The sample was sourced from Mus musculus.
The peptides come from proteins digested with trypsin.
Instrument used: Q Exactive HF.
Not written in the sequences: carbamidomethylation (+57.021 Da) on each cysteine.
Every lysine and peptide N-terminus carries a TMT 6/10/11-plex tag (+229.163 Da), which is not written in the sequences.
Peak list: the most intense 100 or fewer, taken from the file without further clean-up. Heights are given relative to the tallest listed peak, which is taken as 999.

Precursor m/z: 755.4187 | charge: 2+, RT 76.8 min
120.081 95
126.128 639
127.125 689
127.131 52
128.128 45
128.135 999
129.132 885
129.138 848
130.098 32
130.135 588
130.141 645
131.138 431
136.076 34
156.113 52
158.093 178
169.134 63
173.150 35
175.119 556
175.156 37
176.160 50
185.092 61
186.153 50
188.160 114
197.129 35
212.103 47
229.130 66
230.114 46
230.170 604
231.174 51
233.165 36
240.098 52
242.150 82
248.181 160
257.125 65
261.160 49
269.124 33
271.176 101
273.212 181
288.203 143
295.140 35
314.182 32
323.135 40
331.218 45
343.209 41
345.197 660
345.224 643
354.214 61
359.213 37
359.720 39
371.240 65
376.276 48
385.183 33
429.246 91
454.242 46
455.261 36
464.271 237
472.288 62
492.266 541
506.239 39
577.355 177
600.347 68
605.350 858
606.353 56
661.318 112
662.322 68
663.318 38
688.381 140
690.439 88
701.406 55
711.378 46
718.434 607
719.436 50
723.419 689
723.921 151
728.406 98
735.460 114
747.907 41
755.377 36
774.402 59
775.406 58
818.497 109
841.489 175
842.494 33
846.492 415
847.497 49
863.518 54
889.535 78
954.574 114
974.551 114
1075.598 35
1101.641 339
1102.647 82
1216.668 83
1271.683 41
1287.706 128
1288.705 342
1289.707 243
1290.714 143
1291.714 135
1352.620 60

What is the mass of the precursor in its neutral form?
Computed: 1508.823 Da. Method: (m/z − 1.00728) × 2.

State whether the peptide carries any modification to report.
Affirmative: oxidation on M8.

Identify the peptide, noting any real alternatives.
DFLLQQTM(ox)LR [0.99]

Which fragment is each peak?
y1 at 175.119, y2 at 288.203, b1 at 345.197, b2 at 492.266, b3 at 605.350, b4 at 718.434, b5 at 846.492, b6 at 974.551, b7 at 1075.598, y1-NH3 at 158.093, y2-NH3 at 271.176, y3-CH4SO at 371.240, y4-CH4SO at 472.288, y5-CH4SO at 600.347, y6-CH4SO at 728.406, y7-CH4SO at 841.489, y8-CH4SO at 954.574, y9-CH4SO at 1101.641, a2 at 464.271, a3 at 577.355, a4 at 690.439, a5 at 818.497, prec-CH4SO²⁺ at 723.419, internal QT-H2O at 212.103, internal QQ-CO at 229.130, internal QT at 230.114, internal FL-CO at 233.165, internal LQ at 242.150, internal QQ at 257.125, internal FL at 261.160, immonium F at 120.081, intact tag at 230.170, reporter ion at 126.128, reporter ion at 127.125, reporter ion at 127.131, reporter ion at 128.128, reporter ion at 128.135, reporter ion at 129.132, reporter ion at 129.138, reporter ion at 130.135, reporter ion at 130.141, reporter ion at 131.138, intact tag isotope at 231.174, b3 isotope at 606.353, b4 isotope at 719.436, prec-CH4SO²⁺ isotope at 723.921, y7-CH4SO isotope at 842.494, b5 isotope at 847.497, y9-CH4SO isotope at 1102.647

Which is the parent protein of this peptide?
Lactoylglutathione lyase (Glo1, Q9CPU0), residues 29 to 38.

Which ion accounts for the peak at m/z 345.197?
Identity of m/z 345.197: b1 - the first residue (D), charge 1+.

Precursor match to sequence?
Theoretical m/z = 755.4185, thus error = +0.3 ppm.